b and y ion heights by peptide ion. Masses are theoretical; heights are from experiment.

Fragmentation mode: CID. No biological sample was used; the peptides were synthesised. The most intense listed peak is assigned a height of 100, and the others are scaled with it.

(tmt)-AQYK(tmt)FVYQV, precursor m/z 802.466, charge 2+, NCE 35
1358.787 (4)(b7) 1303.725 (4)(y8) 1195.724 (8)(b6) 1175.666 (4)(y7) 1096.656 (4)(b5) 1012.603 (4)(y6) 949.587 (4)(b4) 743.927 (100)(b8 2+) 679.897 (40)(b7 2+) 655.345 (2)(y5)
598.366 (59)(b6 2+) 592.329 (3)(b3) 588.337 (1)(y7 2+) 548.831 (28)(b5 2+) 475.297 (9)(b4 2+) 429.266 (4)(b2) 301.207 (3)(b1)

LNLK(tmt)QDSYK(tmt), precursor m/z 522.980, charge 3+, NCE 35
869.457 (17)(y5) 826.535 (1)(b5) 741.398 (59)(y4) 727.424 (7)(y8 2+) 698.476 (37)(b4) 670.403 (70)(y7 2+) 626.371 (91)(y3) 613.861 (58)(y6 2+) 596.332 (33)(b8 2+) 539.339 (78)(y2)
514.801 (57)(b7 2+) 471.285 (100)(b6 2+) 435.232 (34)(y5 2+) 413.771 (24)(b5 2+) 376.276 (91)(y1) 371.203 (6)(y4 2+) 349.742 (29)(b4 2+) 341.218 (20)(b3) 313.689 (21)(y3 2+) 270.173 (1)(y2 2+)
228.134 (35)(b2)

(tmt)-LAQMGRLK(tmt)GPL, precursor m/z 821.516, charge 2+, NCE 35
1413.876 (13)(b9) 1356.855 (3)(b8) 1299.777 (37)(y10) 1228.740 (18)(y9) 1100.681 (17)(y8) 999.597 (9)(b7) 969.641 (23)(y7) 912.619 (5)(y6) 886.513 (16)(b6) 756.518 (81)(y5)
755.968 (52)(b10 2+) 730.412 (7)(b5) 707.442 (57)(b9 2+) 678.931 (100)(b8 2+) 673.390 (20)(b4) 650.392 (18)(y10 2+) 643.434 (23)(y4) 614.873 (5)(y9 2+) 550.844 (2)(y8 2+) 542.350 (24)(b3)
500.302 (2)(b7 2+) 485.324 (2)(y7 2+) 456.813 (1)(y6 2+) 443.760 (2)(b6 2+) 414.291 (18)(b2) 343.254 (20)(b1)

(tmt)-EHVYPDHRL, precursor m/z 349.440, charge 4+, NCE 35
758.403 (8)(b4) 637.342 (35)(y5) 595.340 (29)(b3) 540.289 (11)(y4) 496.272 (78)(b2) 485.745 (46)(b6 2+) 450.240 (21)(y7 2+) 428.232 (43)(b5 2+) 425.262 (46)(y3) 421.886 (21)(b8 3+)
400.706 (100)(y6 2+) 379.705 (75)(b4 2+) 369.852 (14)(b7 3+) 359.213 (52)(b1) 319.174 (90)(y5 2+) 300.496 (11)(y7 3+) 298.174 (30)(b3 2+) 288.203 (35)(y2) 270.648 (19)(y4 2+) 248.639 (78)(b2 2+)
213.135 (94)(y3 2+) 132.102 (2)(y1)

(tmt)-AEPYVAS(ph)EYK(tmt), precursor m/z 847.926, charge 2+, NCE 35
1394.644 (1)(y9) 1319.576 (7)(b9) 1265.602 (29)(y8) 1168.549 (30)(y7) 1156.512 (3)(b8) 1005.486 (3)(y6) 906.417 (4)(y5) 860.472 (8)(b6) 835.380 (4)(y4) 789.434 (100)(b5)
697.826 (1)(y9 2+) 690.366 (10)(b4) 668.382 (24)(y3) 633.304 (2)(y8 2+) 584.778 (2)(y7 2+) 539.339 (18)(y2) 527.303 (2)(b3) 430.250 (64)(b2) 376.276 (20)(y1) 301.207 (8)(b1)

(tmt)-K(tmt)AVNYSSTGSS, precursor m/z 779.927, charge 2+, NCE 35
1309.752 (1)(b8) 1208.704 (6)(b7) 1121.672 (13)(b6) 1034.640 (15)(b5) 972.427 (2)(y10) 901.390 (1)(y9) 871.577 (22)(b4) 802.321 (3)(y8) 757.534 (43)(b3) 727.406 (100)(b10 2+)
688.278 (8)(y7) 683.890 (68)(b9 2+) 658.465 (11)(b2) 655.379 (52)(b8 2+) 604.856 (31)(b7 2+) 587.428 (21)(b1) 561.340 (36)(b6 2+) 525.215 (4)(y6) 517.824 (22)(b5 2+) 438.183 (2)(y5)
351.151 (1)(y4)

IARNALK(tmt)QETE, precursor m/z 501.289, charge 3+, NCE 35
863.467 (4)(y5) 694.888 (4)(y10 2+) 677.904 (54)(b10 2+) 659.370 (10)(y9 2+) 639.394 (6)(b6) 627.380 (100)(b9 2+) 581.319 (1)(y8 2+) 562.859 (50)(b8 2+) 526.310 (6)(b5) 524.298 (1)(y7 2+)
498.829 (3)(b7 2+) 488.779 (13)(y6 2+) 455.272 (6)(b4) 432.237 (3)(y5 2+) 378.151 (4)(y3) 341.230 (2)(b3) 320.200 (3)(b6 2+) 263.658 (5)(b5 2+) 249.108 (18)(y2) 185.128 (1)(b2)
148.060 (3)(y1)